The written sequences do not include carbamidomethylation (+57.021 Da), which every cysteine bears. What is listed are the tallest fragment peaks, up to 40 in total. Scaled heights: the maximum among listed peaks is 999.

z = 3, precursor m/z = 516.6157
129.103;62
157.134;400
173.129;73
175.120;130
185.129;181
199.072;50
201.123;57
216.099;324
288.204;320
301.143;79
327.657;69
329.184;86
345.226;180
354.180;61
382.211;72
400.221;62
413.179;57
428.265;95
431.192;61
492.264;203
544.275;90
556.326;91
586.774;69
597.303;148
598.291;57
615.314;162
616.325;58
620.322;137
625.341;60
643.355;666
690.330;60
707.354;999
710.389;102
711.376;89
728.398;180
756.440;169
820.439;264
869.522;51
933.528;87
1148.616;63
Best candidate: ALSQSQLISQM[Oxidation]GIR
Confidence: 0.99
Other contenders: none close
Modified residues: oxidation on M11
Chemical formula: C64H114N20O22S
Mass error: +7.4 ppm
Intensity explained: 90%
Backbone bonds with an ion: 10 of 13
From protein: TOX high mobility group box family member 2 (TOX2, Q96NM4)
Protein's organism: Homo sapiens
Ion assignments: 157.13 a2, 173.13 int(LS-CO), 175.12 y1, 185.13 b2, 201.12 int(LS), 216.10 int(SQ), 288.20 y2, 329.18 int(LSQ), 345.23 y3, 354.18 y6²⁺, 382.21 b4-H2O, 400.22 b4, 428.27 y4-CH4SO, 431.19 int(SQSQ), 492.26 y4, 556.33 y5-CH4SO, 597.30 b6-H2O, 598.29 b6-NH3, 615.31 b6, 620.32 y5, 643.36 y6-CH4SO, 690.33 y6-NH3, 707.35 y6, 710.39 b7-H2O, 711.38 b7-NH3, 728.40 b7, 756.44 y7-CH4SO, 820.44 y7, 869.52 y8-CH4SO, 933.53 y8, 1148.62 y10

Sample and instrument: The material is from Homo sapiens. Fragmentation = HCD.